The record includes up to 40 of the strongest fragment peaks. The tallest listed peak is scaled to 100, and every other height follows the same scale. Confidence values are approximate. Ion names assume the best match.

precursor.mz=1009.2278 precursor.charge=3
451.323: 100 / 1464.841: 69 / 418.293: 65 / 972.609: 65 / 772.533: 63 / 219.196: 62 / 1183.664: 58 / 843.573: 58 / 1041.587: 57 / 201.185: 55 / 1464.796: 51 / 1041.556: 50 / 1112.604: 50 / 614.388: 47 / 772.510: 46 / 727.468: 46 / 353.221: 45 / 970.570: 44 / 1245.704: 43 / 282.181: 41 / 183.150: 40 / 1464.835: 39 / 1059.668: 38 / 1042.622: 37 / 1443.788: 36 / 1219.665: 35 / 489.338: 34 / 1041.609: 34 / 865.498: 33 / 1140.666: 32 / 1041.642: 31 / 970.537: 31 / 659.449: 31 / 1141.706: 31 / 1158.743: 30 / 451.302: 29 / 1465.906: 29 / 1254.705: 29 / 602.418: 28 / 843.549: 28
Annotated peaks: y1 +K(+304.21) 451.323; y2 +Y 614.388; y3 +L 727.468; y5 +NE 970.537; y6 +A 1041.587; y7 +A 1112.604; y8 +A 1183.664; y9 +A 1254.705; y11 +PI 1464.835; b1 +(+304.21)-L 418.293; b2 +A 489.338; b3 +L 602.418; b4 +G 659.449; b5 +L 772.533; b6 +A 843.549; b7 +E 972.609; b8 +S 1059.668; b9 +V 1158.743; b10 +S 1245.704; b8-H2O 1041.609; b9-H2O 1140.666; b12-NH3 1443.788; PIA internal 282.181; PIAA internal 353.221; b8-H2O 13C 1042.622
Match: (+304.21)-LALGLAESVSQSTPIAAAANELYK(+304.21)
Probability: 99%
Calculated monoisotopic mass: 3024.6957 Da; Matched intensity: 63%; Bond coverage: 19 of 23; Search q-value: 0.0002; From protein: Glyoxylate/succinic semialdehyde reductase (Ahy_A08g038966, A0A445BUV7); Location: 301-324; Precursor neutral mass: 3024.662 Da; Residues whose order the peaks leave open: Q11-T13, P14-I15, N20-E21

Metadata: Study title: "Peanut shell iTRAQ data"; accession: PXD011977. The sample originates from Arachis hypogaea. Sample conditions: run type: fraction series; material: shell; extract: high-pH reversed-phase peptide fraction; itraq channels: mixed treatment conditions. Digestion enzyme: trypsin. Note that the instrument was TripleTOF 5600.